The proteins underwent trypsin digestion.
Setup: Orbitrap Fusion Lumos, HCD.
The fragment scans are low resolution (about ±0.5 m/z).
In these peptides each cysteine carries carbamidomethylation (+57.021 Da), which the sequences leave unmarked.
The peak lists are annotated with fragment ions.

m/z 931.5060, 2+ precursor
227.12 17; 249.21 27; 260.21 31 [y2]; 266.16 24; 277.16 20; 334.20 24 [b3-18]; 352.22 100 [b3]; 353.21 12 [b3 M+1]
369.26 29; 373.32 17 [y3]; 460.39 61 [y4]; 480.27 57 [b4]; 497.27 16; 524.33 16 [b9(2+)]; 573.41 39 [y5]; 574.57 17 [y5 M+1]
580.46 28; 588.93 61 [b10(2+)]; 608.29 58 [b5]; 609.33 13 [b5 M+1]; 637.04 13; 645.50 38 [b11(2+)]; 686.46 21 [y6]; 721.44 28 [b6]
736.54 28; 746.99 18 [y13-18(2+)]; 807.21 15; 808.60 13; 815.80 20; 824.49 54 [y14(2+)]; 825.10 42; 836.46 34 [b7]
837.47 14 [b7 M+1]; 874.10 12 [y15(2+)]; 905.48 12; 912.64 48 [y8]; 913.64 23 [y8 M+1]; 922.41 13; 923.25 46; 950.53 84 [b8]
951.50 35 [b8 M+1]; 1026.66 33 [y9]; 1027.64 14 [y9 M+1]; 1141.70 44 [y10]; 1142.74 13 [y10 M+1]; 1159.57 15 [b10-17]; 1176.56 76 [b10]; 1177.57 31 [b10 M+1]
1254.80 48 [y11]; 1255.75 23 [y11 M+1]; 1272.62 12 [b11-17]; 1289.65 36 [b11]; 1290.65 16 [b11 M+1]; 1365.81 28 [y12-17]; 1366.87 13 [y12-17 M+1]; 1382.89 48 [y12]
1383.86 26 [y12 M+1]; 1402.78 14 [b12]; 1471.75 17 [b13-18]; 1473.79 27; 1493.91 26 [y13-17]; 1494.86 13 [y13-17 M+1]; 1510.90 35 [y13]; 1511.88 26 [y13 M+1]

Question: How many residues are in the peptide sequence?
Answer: It contains 16 residues.

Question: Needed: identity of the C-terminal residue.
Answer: The residue is lysine (K).

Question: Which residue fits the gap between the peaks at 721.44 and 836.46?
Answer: gap=115.02; residue=aspartate (D); residue mass=115.03

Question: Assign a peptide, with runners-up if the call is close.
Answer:
1) DVHQQLDNPEIISLLK, 99%

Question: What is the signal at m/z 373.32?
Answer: m/z 373.32 is identified as y3, representing the last 3 residues (LLK), charge 1+.

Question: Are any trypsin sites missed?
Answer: None were missed.

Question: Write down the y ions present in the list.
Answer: y2, y3, y4, y5, y6, y8, y9, y10, y11, y12, y13, y14 and y15.

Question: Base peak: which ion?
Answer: The signal at m/z 352.22 is annotated b3: the first 3 residues (DVH), charge 1+.